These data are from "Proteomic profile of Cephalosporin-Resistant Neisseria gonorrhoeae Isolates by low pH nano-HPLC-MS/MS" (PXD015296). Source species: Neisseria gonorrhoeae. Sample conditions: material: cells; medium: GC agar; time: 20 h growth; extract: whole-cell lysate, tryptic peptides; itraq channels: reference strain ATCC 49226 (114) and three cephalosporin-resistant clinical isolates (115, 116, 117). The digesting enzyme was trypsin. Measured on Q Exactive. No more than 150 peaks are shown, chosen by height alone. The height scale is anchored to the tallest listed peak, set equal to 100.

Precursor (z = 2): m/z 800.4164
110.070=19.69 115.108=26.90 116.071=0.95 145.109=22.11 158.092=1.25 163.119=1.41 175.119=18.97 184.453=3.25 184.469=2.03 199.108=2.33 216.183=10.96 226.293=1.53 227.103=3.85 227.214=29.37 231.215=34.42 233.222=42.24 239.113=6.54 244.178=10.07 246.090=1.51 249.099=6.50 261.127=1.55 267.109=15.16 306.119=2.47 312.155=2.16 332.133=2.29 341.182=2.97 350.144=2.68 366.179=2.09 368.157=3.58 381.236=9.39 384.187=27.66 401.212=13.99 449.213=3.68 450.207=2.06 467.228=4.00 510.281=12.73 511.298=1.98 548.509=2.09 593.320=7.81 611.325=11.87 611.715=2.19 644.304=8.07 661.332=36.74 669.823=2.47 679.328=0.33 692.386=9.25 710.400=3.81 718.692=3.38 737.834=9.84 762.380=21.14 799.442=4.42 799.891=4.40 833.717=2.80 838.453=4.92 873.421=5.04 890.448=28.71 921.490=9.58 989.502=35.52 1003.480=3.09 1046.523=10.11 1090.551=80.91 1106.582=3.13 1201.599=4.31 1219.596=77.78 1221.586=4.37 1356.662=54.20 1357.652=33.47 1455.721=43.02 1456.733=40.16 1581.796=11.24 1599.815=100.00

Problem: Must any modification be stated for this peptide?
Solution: Yes, the following: an iTRAQ 4-plex tag on the N-terminus.

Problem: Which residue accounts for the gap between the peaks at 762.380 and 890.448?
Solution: For a gap of 128.068, the match is glutamine (Q), with residue mass 128.059.

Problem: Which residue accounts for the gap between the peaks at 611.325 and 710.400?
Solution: The residue matching the gap of 99.075 is valine (V), residue mass 99.068.

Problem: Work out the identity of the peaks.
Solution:
mz,ion
110.070,imm H
115.108,reporter
145.109,whole tag
158.092,y1-NH3
175.119,y1
199.108,int. TP
216.183,a1
227.103,int. PE
239.113,int. HE-CO
244.178,b1
249.099,int. HE-H2O
267.109,int. HE
350.144,int. HET-H2O
368.157,int. HET
381.236,b2
384.187,y3-NH3
401.212,y3
467.228,int. HETV
510.281,b3
593.320,b4-H2O
611.325,b4
644.304,y5-NH3
661.332,y5
669.823,y11-H2O++
692.386,b5-H2O
710.400,b5
762.380,y6
838.453,b6
873.421,y7-NH3
890.448,y7
921.490,b7-H2O
989.502,y8
1090.551,y9
1201.599,y10-H2O
1219.596,y10
1356.662,y11

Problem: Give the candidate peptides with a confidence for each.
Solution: (+144.10)-VHETVQTPYPER 99%

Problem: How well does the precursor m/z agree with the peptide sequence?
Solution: We calculate m/z 800.4160, so the error is +0.5 ppm.

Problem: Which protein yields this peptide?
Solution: Beta-1 (lgtF, A0A1D3FDJ2), residues 144 to 155.